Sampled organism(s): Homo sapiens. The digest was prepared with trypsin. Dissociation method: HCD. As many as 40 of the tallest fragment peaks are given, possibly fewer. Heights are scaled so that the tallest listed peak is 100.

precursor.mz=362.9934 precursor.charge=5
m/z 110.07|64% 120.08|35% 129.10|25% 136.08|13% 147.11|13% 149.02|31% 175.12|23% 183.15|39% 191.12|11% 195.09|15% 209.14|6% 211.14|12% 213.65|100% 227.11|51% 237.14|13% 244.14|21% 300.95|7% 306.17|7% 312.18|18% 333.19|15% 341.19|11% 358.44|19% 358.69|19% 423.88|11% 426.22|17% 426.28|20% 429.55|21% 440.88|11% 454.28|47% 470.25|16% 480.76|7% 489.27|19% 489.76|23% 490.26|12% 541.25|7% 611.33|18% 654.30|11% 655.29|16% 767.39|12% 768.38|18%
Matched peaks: y(1) +R 175.12, y(2) +H 312.18, y(3) +N 426.22, y(4) +N(+0.98) 541.25, y(5) +N 655.29, y(6) +L 768.38, y(8)++ +PI 489.76, y(11)+++ +NGH 429.55, b(2) +SR 244.14, b(3) +P 341.19, b(4) +L 454.28, b(2)-NH3 227.11, a(4) 426.28, imm(H) 110.07
Proposed sequence: SRPLANGHPILNN(+0.98)NHR
Confidence in the match: fairly confident
Also possible: SRPLAN(+0.98)GHPILNNNHR (doubtful); SRPLANGHPILNNN(+0.98)HR (doubtful)
Modifications: deamidation on N13 | Bonds covered: 11 of 15 | Measured neutral mass: 1809.931 Da